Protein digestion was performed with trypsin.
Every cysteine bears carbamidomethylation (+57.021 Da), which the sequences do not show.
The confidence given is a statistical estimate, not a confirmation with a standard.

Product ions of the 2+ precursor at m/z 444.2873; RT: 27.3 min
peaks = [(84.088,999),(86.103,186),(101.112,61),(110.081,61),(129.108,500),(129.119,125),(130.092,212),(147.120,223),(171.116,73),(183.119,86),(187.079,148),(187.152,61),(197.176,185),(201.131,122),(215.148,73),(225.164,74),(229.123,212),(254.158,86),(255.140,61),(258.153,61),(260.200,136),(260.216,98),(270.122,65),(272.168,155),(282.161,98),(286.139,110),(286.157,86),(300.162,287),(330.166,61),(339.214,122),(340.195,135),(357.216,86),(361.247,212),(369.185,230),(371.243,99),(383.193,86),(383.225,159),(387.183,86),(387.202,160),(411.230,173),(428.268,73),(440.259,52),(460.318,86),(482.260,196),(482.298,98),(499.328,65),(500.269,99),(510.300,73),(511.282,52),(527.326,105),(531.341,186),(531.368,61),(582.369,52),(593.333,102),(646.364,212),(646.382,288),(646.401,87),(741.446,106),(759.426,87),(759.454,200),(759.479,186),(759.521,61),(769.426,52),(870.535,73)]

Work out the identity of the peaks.
y2: 260.200
y3: 361.247
y4: 460.318
y5: 531.341
y6: 646.382
y7: 759.454
b3: 357.216
b5: 527.326
b7: 741.446
b2-NH3: 225.164
b3-NH3: 340.195
b4-NH3: 411.230
b5-NH3: 510.300
a5: 499.328

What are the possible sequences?
KLDAVTLK (99%)

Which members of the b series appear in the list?
b3, b5 and b7.